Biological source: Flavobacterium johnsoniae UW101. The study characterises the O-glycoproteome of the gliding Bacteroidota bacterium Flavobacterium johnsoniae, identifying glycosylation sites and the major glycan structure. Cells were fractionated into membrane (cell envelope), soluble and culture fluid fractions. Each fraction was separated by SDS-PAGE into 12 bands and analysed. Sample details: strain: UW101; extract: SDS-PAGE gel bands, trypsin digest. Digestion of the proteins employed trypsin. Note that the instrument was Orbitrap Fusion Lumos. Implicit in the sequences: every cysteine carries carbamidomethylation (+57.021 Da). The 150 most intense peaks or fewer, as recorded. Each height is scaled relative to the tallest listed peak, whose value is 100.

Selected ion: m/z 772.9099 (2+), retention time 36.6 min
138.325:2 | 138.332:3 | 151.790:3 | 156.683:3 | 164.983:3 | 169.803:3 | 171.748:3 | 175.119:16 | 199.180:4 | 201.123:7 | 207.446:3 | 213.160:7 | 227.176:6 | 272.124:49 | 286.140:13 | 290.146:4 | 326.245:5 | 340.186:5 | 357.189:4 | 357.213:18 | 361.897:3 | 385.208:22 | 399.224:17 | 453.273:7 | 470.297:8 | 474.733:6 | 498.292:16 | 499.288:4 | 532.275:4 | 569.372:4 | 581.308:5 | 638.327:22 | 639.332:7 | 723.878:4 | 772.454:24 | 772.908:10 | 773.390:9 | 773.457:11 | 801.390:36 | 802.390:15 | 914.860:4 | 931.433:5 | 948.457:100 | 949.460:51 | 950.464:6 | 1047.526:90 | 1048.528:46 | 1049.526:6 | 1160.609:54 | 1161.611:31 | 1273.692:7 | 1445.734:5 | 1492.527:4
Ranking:
* VGDILVFYGYKDR [very strong, 99%]
Calculated mass: 1543.8035 Da | Precursor error: +1.1 ppm | Bonds covered: 10 of 12 | Protein: NLP/P60 protein (Fjoh_4966, A5FA04) | Protein's organism: Flavobacterium johnsoniae
Fragment matches: y1 = 175.12, internal IL-CO = 199.18, internal LV = 213.16, internal IL = 227.18, b3 = 272.12, internal GDI = 286.14, y2 = 290.15, internal ILV = 326.25, a4 = 357.21, b4 = 385.21, internal GDIL = 399.22, a5 = 470.30, y7^2+ = 474.73, b5 = 498.29, y4 = 581.31, y5 = 638.33, y5 M+1 = 639.33, parent^2+ = 772.91, y6 = 801.39, y6 M+1 = 802.39, y7-NH3 = 931.43, y7 = 948.46, y7 M+1 = 949.46, y7 M+2 = 950.46, y8 = 1047.53, y8 M+1 = 1048.53, y8 M+2 = 1049.53, y9 = 1160.61, y9 M+1 = 1161.61, y10 = 1273.69, y12 = 1445.73